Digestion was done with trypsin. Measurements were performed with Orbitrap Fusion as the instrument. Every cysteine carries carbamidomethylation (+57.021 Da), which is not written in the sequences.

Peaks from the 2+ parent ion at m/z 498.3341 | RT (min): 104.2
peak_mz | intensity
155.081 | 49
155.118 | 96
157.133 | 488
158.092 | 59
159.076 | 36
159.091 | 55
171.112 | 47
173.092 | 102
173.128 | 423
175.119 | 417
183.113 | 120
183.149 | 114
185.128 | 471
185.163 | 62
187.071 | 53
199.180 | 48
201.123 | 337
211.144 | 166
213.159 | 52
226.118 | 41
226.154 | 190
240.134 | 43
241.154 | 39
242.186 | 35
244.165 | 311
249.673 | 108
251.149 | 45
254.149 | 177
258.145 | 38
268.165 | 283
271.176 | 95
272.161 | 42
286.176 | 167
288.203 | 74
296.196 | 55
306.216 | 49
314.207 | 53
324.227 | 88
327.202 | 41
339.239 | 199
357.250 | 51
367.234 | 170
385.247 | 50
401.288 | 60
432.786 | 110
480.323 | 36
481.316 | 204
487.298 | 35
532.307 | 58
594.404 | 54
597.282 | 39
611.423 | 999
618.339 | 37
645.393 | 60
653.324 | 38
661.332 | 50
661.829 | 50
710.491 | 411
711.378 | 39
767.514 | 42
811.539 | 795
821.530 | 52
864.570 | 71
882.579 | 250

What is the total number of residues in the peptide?
The peptide has 9 residues.

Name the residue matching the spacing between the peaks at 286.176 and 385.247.
The observed gap, 99.071, agrees with the residue mass of valine (V), 99.068.

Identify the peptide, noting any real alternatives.
- LATVLPLLR | 0.99

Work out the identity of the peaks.
y5 at 611.42 | y7 at 811.54 | a2 at 157.13 | b2 at 185.13 | internal-TV-CO at 173.13 | y1 at 175.12 | y6 at 710.49 | internal-TV at 201.12 | b3-H2O at 268.17 | y8 at 882.58 | y4-NH3 at 481.32 | internal-ATV-H2O at 254.15 | b4-H2O at 367.23 | b3 at 286.18 | internal-LP at 211.14 | internal-TV-H2O at 183.11 | internal-LP-CO at 183.15 | y8-H2O^2 at 432.79 | y4^2 at 249.67 | internal-AT at 173.09 | y2-NH3 at 271.18 | internal-LPL at 324.23 | y2 at 288.20 | y8-H2O at 864.57 | internal-VL-CO at 185.16 | y3 at 401.29 | y1-NH3 at 158.09 | internal-TVL-H2O at 296.20 | internal-TVL at 314.21 | internal-VL at 213.16 | a4 at 357.25 | b4 at 385.25 | y5^2 at 306.22 | internal-AT-H2O at 155.08 | internal-ATV at 272.16

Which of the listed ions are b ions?
b2, b3 and b4.

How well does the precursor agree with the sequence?
The computed m/z is 498.3342; the error is therefore -0.3 ppm.